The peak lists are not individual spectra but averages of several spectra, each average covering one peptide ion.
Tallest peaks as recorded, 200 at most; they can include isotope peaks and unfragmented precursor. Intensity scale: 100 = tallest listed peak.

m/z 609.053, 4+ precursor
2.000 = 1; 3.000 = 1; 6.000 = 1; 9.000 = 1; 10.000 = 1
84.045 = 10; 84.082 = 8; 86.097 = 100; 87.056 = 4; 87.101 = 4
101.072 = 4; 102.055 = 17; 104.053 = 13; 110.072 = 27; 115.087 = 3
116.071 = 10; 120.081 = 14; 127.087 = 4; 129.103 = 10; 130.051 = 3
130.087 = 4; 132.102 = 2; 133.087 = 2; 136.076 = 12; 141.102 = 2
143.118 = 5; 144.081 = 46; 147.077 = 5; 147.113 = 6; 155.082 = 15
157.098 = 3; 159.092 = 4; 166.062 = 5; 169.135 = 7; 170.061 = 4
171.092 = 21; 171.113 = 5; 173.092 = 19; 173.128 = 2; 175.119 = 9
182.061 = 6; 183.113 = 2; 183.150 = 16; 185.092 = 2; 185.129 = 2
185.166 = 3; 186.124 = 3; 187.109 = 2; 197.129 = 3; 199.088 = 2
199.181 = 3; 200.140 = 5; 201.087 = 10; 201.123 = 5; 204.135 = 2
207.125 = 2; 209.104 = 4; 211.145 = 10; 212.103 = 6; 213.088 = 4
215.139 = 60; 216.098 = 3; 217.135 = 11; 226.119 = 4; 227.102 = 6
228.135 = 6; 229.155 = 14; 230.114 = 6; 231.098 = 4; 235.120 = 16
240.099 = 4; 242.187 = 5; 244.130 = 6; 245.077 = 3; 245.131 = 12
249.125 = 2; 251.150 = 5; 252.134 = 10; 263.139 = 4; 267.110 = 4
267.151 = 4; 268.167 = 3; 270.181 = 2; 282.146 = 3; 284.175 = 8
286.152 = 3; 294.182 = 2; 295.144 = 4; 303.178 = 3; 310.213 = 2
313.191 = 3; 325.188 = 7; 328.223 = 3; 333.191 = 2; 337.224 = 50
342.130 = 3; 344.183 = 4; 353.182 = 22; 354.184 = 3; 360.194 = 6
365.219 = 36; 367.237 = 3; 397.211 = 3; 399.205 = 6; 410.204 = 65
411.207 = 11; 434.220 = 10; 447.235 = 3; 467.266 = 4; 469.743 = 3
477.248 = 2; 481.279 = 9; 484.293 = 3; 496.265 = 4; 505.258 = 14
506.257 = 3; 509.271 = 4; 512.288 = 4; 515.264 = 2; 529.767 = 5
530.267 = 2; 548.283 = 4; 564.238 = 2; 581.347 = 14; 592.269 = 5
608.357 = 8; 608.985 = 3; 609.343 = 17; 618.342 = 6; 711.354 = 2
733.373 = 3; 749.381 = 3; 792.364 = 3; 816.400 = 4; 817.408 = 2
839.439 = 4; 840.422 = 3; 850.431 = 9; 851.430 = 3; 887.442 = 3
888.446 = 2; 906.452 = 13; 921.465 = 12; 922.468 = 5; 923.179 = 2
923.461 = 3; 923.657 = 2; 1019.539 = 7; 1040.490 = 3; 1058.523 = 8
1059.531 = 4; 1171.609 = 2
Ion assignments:
- imm L/I, 86.097
- imm H, 110.072
- a2, 173.092
- imm E, 102.055
- y4, 505.258
- imm M, 104.053
- y8, 921.465
- imm E-H2O, 84.045
- y3, 434.220
- b2, 201.087
- y7, 850.431
- y1, 175.119
- y9, 1058.523
- y5, 618.342
- y8 13C, 922.468
- int. PHEID, 592.269
- y9(2+), 529.767
- imm L/I 13C, 87.101
- imm Q, 101.072
- y9 13C, 1059.531
- y4 13C, 506.257
- y7 13C, 851.430
- y6, 749.381
- y8 13C2, 923.461
- y2, 303.178
- y2-NH3, 286.152
- int. PHEI, 477.248
- y10, 1171.609
- b5, 564.238
- y9(2+) 13C, 530.267
Candidates:
1. AEPHEIDELN[+0.9840]ILHATMLAMQR, 0.99
PTMs: deamidation on N10
Share of listed intensity explained: 27%
Protein's organism: Escherichia coli
Residues the ladder does not order: A1-E2, P3-E5, I6-I11

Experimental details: Sample from Escherichia coli. Ion dissociation was performed by HCD.